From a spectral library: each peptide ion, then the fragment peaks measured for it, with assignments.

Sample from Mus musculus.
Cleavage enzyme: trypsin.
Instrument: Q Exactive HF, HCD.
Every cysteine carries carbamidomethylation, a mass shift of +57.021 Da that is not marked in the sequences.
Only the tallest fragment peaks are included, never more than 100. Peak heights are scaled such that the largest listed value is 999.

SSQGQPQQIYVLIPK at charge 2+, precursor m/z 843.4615
120.081 203
129.066 166
129.092 60
129.102 378 y1-H2O+
130.086 66 y1-NH3+
131.070 271
136.076 211 imm. Y
138.750 41
147.076 89 a2+
147.101 656
147.113 192 y1+
149.081 159
158.093 53
169.059 65
169.134 64
175.071 65 b2+
175.119 189
186.087 163
187.108 49
187.144 66
197.128 49
198.088 65
203.128 194
214.154 39
215.138 224
216.097 283
221.138 145
223.116 64
223.541 64
226.118 156
226.154 151 y2-H2O+
227.178 47
233.165 71
240.096 37
242.150 72
244.165 999 y2+
257.124 56
261.125 63
261.159 91
273.120 49 int SQG
284.159 69
285.119 208 b3-H2O+
296.134 77
297.120 196
303.129 89 b3+
314.144 87 int QGQ
329.184 82
339.242 42
342.141 63 b4-H2O+
354.178 391 int QPQ
357.250 65 y3+
360.150 202 b4+
376.222 59 int IYV
377.177 222
377.515 42
412.216 47
425.180 43
430.227 183
450.236 44
452.494 37
453.169 49
467.259 383 int PQQI
489.303 64 int IYVL
569.404 43 y5+
577.294 45
613.298 45
629.846 67
630.332 252
729.391 222 int PQQIYV
732.462 75 y6+
800.423 55
813.594 42
826.448 49
827.401 183
884.421 627
949.508 45
955.557 259
997.503 346
1088.544 43
1144.575 425
1198.703 449 y10+
1257.659 165
1383.768 55
1472.755 44
Posterior probability: 0.99